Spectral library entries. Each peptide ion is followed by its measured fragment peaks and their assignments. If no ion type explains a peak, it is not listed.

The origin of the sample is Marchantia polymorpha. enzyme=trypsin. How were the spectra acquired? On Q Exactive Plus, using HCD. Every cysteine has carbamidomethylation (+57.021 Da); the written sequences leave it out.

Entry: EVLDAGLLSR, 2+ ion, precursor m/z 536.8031
• 102.055 | 8 a1
• 175.118 | 14 y1
• 187.071 | 3 internal DA
• 201.123 | 100 a2
• 211.107 | 14 b2-H2O
• 229.118 | 77 b2
• 262.150 | 14 y2
• 300.154 | 6 internal LDA
• 324.190 | 13 b3-H2O
• 328.187 | 8 internal VLD
• 357.176 | 5 internal LDAG
• 375.235 | 22 y3
• 439.218 | 15 b4-H2O
• 488.317 | 9 y4
• 510.253 | 4 b5-H2O
• 545.342 | 55 y5
• 567.272 | 4 b6-H2O
• 616.377 | 72 y6
• 731.402 | 85 y7
• 844.486 | 83 y8
Confidence: very strong